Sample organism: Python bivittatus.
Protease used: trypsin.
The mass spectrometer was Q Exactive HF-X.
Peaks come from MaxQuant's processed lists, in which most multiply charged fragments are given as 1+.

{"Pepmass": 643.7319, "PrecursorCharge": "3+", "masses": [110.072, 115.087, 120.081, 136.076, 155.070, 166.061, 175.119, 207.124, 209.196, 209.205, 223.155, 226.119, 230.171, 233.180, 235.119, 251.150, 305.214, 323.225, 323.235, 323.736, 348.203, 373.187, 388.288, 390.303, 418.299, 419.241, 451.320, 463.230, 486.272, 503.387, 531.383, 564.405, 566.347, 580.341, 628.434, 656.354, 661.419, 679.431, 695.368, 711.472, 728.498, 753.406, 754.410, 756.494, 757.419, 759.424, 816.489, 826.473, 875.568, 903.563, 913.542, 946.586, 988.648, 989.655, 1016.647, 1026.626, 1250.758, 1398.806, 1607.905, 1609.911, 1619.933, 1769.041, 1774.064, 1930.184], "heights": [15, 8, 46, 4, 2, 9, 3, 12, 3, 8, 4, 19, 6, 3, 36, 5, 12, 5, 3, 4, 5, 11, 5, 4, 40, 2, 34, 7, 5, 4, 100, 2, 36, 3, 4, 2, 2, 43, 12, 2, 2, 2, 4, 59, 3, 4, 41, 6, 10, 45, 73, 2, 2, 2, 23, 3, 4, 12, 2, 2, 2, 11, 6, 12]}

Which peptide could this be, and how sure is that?
(+304.21)-LLPQFLPHLDK(+304.21)
Confidence: 99%
Next best: n/a

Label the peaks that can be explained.
y1+ = 451.320; y2+ = 566.347; y3+ = 679.431; y4+ = 816.489; y5+ = 913.542; y6+ = 1026.626; y9+ = 1398.806; b1+ = 418.299; b2+ = 531.383; b3+ = 628.434; b4+ = 756.494; b5+ = 903.563; b6+ = 1016.647; b8+ = 1250.758; y3-H2O+ = 661.419; a1+ = 390.303; a2+ = 503.387; a4+ = 728.498; a5+ = 875.568; a6+ = 988.648; int(PH-CO) = 207.124; int(HL-CO) = 223.155; int(PQ) = 226.119; int(PH) = 235.119; int(HL) = 251.150; int(LPH) = 348.203; int(PQF) = 373.187; int(PHLD) = 463.230; int(LPQF) = 486.272; imm H = 110.072; imm F = 120.081; whole tag = 305.214; a6+ iso1 = 989.655